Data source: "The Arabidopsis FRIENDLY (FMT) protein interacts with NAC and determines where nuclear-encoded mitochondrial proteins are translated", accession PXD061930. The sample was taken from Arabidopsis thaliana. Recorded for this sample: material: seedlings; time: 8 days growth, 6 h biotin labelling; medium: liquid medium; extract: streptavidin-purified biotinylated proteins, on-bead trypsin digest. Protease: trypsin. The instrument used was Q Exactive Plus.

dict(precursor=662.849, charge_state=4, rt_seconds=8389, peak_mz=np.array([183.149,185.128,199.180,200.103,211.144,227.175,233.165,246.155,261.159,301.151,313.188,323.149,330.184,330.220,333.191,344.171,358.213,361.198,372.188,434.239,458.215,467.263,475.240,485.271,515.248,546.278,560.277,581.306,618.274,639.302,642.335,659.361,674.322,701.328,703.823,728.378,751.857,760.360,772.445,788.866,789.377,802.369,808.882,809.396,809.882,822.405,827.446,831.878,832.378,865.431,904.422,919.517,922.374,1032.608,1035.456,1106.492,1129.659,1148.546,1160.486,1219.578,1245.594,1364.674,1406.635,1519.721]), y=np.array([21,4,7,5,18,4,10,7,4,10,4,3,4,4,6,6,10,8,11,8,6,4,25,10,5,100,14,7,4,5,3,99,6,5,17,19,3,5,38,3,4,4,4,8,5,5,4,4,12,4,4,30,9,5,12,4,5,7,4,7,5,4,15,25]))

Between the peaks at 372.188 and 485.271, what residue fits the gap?
With a residue mass of 113.084, leucine or isoleucine (L/I) matches the gap of 113.083.

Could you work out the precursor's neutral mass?
Take the m/z, subtract 1.00728, multiply what remains by 4, and you get 2647.367 Da.

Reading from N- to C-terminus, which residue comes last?
Arginine, i.e. R.

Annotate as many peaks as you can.
mz,ion
361.198,y(2) +WR
475.240,y(3) +N
546.278,y(4) +A
659.361,y(5) +L
330.184,y(5)²⁺
772.445,y(6) +I
919.517,y(7) +F
1129.659,y(9) +PL
301.151,b(3) +TAQ
372.188,b(4) +A
485.271,b(5) +L
1148.546,b(10)
639.302,b(11)²⁺ +E
1406.635,b(12) +E
703.823,b(12)²⁺
1519.721,b(13) +L
760.360,b(13)²⁺
808.882,b(14)²⁺ +P
865.431,b(15)²⁺ +L
344.171,y(2)-NH3
458.215,y(3)-NH3
642.335,y(5)-NH3
467.263,b(5)-H2O
751.857,b(13)-NH3²⁺
183.149,internal LP-CO
185.128,internal AL
199.180,internal IL-CO
200.103,internal AQ
211.144,internal LP
227.175,internal IL
233.165,internal LF-CO
261.159,internal LF
313.188,internal QAL
358.213,internal PLF

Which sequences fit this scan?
{"TAQALMDFNREELPLFILANWR": "99%"}

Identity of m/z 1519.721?
The signal at m/z 1519.721 is annotated b(13): the first 13 residues (TAQALMDFNREEL), charge 1+.

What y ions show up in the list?
y2, y3, y4, y5, y6, y7 and y9.

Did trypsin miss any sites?
The missed-cleavage count is 1, with no cut after R10.